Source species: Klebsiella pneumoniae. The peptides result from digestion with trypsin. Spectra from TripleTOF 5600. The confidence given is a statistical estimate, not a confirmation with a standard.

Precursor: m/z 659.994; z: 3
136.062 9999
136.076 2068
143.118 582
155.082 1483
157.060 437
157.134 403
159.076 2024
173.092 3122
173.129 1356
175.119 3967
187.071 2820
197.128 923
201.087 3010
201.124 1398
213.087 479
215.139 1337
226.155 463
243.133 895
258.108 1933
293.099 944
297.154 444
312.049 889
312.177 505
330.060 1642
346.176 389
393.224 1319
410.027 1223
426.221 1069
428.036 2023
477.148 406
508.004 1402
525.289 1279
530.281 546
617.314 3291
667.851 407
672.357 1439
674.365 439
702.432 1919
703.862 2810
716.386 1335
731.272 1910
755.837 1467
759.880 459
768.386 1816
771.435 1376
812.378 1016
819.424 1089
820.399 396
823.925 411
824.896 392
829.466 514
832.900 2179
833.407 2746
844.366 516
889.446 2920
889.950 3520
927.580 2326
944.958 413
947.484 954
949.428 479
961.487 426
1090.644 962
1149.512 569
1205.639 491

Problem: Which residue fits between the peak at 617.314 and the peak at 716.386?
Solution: The difference is 99.072, which corresponds to valine (V), residue mass 99.068.

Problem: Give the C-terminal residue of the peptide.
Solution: Arginine, symbol R.

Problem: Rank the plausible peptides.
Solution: AELEEYREELVSHFAR
Certainty: 0.99

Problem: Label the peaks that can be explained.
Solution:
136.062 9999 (?)
136.076 2068 (immonium Y)
143.118 582 (?)
155.082 1483 (?)
157.060 437 (?)
157.134 403 (?)
159.076 2024 (?)
173.092 3122 (a(2))
173.129 1356 (?)
175.119 3967 (y(1))
187.071 2820 (?)
197.128 923 (?)
201.087 3010 (b(2))
201.124 1398 (?)
213.087 479 (?)
215.139 1337 (?)
226.155 463 (?)
243.133 895 (?)
258.108 1933 (?)
293.099 944 (?)
297.154 444 (?)
312.049 889 (?)
312.177 505 (?)
330.060 1642 (?)
346.176 389 (?)
393.224 1319 (y(3))
410.027 1223 (?)
426.221 1069 (?)
428.036 2023 (?)
477.148 406 (?)
508.004 1402 (?)
525.289 1279 (?)
530.281 546 (y(4))
617.314 3291 (y(5))
667.851 407 (?)
672.357 1439 (?)
674.365 439 (?)
702.432 1919 (?)
703.862 2810 (y(11)^2)
716.386 1335 (y(6))
731.272 1910 (?)
755.837 1467 (?)
759.880 459 (?)
768.386 1816 (y(12)^2)
771.435 1376 (?)
812.378 1016 (?)
819.424 1089 (?)
820.399 396 (?)
823.925 411 (?)
824.896 392 (?)
829.466 514 (y(7))
832.900 2179 (y(13)^2)
833.407 2746 (y(13)^2+i)
844.366 516 (?)
889.446 2920 (y(14)^2)
889.950 3520 (y(14)^2+i)
927.580 2326 (?)
944.958 413 (y(15)-H2O^2)
947.484 954 (?)
949.428 479 (?)
961.487 426 (?)
1090.644 962 (?)
1149.512 569 (b(9))
1205.639 491 (?)

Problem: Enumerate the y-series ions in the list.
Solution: y1, y3, y4, y5, y6, y7, y11, y12, y13 and y14.

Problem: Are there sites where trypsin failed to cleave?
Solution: Yes; the enzyme missed 1, after R7.

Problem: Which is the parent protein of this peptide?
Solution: Z-ring associated protein G (yhcB, A0A377VCD1), residues 43 to 58; number of other genes with the same peptide: 2.

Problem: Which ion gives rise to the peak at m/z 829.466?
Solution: Assignment for m/z 829.466: y(7), i.e. the last 7 residues (LVSHFAR), charge 1+.